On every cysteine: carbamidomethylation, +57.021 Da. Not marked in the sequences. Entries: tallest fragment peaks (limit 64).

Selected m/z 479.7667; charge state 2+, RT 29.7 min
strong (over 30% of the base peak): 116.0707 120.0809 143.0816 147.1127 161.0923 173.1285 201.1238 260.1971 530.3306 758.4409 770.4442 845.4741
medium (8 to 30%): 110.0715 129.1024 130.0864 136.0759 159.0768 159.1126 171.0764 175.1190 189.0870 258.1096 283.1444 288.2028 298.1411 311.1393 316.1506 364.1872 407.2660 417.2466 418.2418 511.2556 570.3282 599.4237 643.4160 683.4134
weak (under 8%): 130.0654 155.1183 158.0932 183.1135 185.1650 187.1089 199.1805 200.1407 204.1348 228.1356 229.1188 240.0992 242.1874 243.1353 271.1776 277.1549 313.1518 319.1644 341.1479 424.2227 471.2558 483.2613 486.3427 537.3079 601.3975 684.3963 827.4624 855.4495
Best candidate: STSIYFLK, 99%
Modified residues: none; Formula: C46H71N9O13; Calculated monoisotopic mass: 957.5171 Da; Intensity explained: 38%; Order not shown by the fragments: S1-T2
Ions assigned:
147.11 y1
260.20 y2
407.27 y3
570.33 y4
683.41 y5
770.44 y6
189.09 b2
129.10 y1-H2O
130.09 y1-NH3
242.19 y2-H2O
277.15 y4-NH3++
171.08 b2-H2O
258.11 b3-H2O
161.09 a2
471.26 parent-NH3++
364.19 int. SIY
424.22 int. IYF
511.26 int. SIYF
537.31 int. IYFL
120.08 imm F
136.08 imm Y
Probably mixed in: ISDIIELR, 2+, precursor 479.78. Ions: y1 175.12, b2 201.12, y2 288.20, b3 316.15, y3 417.25, y4 530.33, y5 643.42, y6 758.44, y7 845.47

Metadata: Experimental condition: organism: Plasmodium falciparum; strain: NF54; extract: streptavidin pull-down of biotinylated proteins; method: nanoLC-MS/MS Orbitrap Exploris 480 DDA positive mode. Protease for the digest: trypsin. Fragmentation | HCD.